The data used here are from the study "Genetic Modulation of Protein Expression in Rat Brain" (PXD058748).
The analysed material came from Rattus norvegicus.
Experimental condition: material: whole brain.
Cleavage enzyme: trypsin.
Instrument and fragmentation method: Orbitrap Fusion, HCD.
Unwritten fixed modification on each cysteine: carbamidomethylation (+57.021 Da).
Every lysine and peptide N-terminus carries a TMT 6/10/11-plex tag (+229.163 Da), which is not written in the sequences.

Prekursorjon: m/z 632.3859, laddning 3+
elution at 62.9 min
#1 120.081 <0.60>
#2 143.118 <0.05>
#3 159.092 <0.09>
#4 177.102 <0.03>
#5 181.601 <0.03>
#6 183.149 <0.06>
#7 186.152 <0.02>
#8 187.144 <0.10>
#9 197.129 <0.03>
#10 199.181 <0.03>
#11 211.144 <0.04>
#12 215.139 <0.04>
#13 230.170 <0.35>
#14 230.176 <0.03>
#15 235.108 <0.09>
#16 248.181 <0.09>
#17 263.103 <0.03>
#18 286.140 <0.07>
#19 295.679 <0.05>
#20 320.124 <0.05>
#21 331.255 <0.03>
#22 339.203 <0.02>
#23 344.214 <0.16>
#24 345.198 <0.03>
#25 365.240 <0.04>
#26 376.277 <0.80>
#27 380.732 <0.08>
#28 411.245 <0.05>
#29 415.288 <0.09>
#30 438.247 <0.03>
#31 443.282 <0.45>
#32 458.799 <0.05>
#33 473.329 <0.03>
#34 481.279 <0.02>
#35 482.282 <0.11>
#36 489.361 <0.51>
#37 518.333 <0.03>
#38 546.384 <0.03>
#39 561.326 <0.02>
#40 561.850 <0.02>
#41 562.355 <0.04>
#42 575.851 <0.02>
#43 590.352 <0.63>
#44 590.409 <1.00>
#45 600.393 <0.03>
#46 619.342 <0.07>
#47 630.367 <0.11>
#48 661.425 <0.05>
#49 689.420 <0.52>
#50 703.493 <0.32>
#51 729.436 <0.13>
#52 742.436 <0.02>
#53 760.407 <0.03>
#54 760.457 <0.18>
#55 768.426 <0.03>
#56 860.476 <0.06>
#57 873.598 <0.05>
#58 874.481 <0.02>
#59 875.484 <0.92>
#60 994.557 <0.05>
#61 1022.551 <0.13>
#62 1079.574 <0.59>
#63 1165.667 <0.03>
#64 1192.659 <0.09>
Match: NVFVADFGLITIK
Probability: 0.99
Other candidates: none
Mods: only the fixed ones | Formula: C85[13C]8H149N17[15N]2O22 | Calculated mass: 1894.1334 Da | Precursor mass error: +1.3 ppm | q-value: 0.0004 | Observed mass: 1894.136 Da
Peak labels: y3 at 590.409 | b6 at 875.484 | y1 at 376.277 | b3 at 590.352 | imm(F) at 120.081 | b8 at 1079.574 | b4 at 689.420 | y2 at 489.361 | b2 at 443.282 | intact tag at 230.170 | y4 at 703.493 | b5 at 760.457 | b1 at 344.214 | b7 at 1022.551 | internal-IT-28 at 187.144 | internal-DF-28 at 235.108 | a2 at 415.288 | b9 at 1192.659 | internal-VAD at 286.140 | y6 at 873.598 | internal-DFG at 320.124 | a4 at 661.425 | a7 at 994.557 | a3 at 562.355 | internal-IT at 215.139 | internal-DF at 263.103 | internal-IT-18 at 197.129